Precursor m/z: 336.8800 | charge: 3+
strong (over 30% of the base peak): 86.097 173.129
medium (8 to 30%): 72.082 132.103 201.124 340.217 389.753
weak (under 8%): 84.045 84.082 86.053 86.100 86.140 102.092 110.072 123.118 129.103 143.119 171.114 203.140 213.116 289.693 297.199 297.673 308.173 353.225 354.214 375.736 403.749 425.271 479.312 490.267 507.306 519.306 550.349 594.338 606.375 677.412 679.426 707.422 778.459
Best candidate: SLAKHGIVAL
Probability correct: 99%
Mods: none
Mass error: +5.3 ppm
Explained intensity: 75%
Bonds covered: 5 of 9
Marked peaks: [(72.082, "Imm-V"), (84.082, "Imm-K-NH3"), (86.097, "Imm-L/I"), (110.072, "Imm-H"), (132.103, "y1+"), (143.119, "GI-CO internal"), (171.114, "GI internal"), (173.129, "a2+"), (201.124, "b2+"), (203.140, "y2+"), (297.673, "b6++"), (308.173, "HGI internal"), (354.214, "b7++"), (403.749, "b8++"), (519.306, "b5-H2O+"), (594.338, "b6+"), (679.426, "a7+"), (707.422, "b7+")]

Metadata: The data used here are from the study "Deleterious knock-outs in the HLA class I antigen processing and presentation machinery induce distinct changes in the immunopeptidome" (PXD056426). The sample comes from Homo sapiens. Sample details: strain: HAP1; material: cultured cells; extract: HLA class I immunopeptides (W6/32 immunoprecipitation). Was there a digestion step? No, the peptides were measured without protease treatment. Spectra were recorded on Q Exactive HF using HCD fragmentation.